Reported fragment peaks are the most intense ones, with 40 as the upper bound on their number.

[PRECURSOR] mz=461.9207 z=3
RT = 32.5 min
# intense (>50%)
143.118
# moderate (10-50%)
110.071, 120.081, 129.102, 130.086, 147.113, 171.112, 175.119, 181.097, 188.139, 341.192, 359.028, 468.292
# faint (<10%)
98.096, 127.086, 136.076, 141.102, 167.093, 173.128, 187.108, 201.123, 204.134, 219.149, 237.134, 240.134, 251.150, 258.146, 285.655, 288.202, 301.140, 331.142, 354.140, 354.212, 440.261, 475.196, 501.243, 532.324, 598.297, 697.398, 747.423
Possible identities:
  [Carbamidomethyl]-LC[Carbamidomethyl]SGVLGTVVHGK [high]
Modifications: carbamidomethylation on the N-terminus and carbamidomethylation on C2
Chemical formula: C59H102N18O18S
Precursor error: +4.5 ppm
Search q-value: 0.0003
Observed mass: 1382.740 Da
Order taken from the database: S3-G4, V5-L6, G7-V9
Fragment annotation: 110.071 -> H immonium | 129.102 -> y1-18 | 130.086 -> y1-17 | 143.118 -> a1 | 147.113 -> y1 | 171.112 -> b1 | 173.128 -> internal TV-28 | 187.108 -> y2-17 | 201.123 -> internal TV | 204.134 -> y2 | 237.134 -> internal VH | 240.134 -> internal GTV-18 | 258.146 -> internal GTV | 331.142 -> b2 | 341.192 -> y3 | 440.261 -> y4 | 475.196 -> b4 | 697.398 -> y7

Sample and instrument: Digestion: trypsin. Fragmentation by HCD.